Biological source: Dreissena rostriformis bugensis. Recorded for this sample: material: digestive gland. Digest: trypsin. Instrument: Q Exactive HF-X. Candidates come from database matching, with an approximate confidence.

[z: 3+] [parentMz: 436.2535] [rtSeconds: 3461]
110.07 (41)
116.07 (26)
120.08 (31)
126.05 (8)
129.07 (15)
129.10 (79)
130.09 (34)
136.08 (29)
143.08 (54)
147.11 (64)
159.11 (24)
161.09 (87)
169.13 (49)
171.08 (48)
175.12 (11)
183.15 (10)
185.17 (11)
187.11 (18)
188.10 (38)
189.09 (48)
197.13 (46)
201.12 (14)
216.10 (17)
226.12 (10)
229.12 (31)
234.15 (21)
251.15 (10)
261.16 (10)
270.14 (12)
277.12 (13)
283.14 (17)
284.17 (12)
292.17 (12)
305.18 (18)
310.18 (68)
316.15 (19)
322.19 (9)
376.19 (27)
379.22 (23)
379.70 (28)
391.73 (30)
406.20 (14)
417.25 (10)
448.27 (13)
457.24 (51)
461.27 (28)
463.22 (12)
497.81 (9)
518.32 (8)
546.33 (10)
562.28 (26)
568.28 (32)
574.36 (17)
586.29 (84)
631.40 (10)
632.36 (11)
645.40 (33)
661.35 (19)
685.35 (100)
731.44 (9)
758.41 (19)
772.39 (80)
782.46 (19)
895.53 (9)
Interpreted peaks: 110.07 (immonium H) | 129.10 (y_1-H2O) | 130.09 (y_1-NH3) | 147.11 (y_1) | 188.10 (a_2) | 216.10 (b_2) | 234.15 (y_2) | 305.18 (y_3) | 322.19 (internal-IHA) | 391.73 (y_8++) | 448.27 (y_9++) | 461.27 (y_5) | 497.81 (y_10++) | 546.33 (y_11++) | 574.36 (y_6) | 631.40 (internal-PVIHAI) | 645.40 (y_7) | 895.53 (y_9)
Proposed sequence: NTPVIHAIGVASK
P(correct): 99%
Modifications: none; Molecular formula: C58H99N17O17; Monoisotopic mass: 1305.7405 Da; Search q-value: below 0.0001; Stretches of unproven order: N1-T2, G9-V10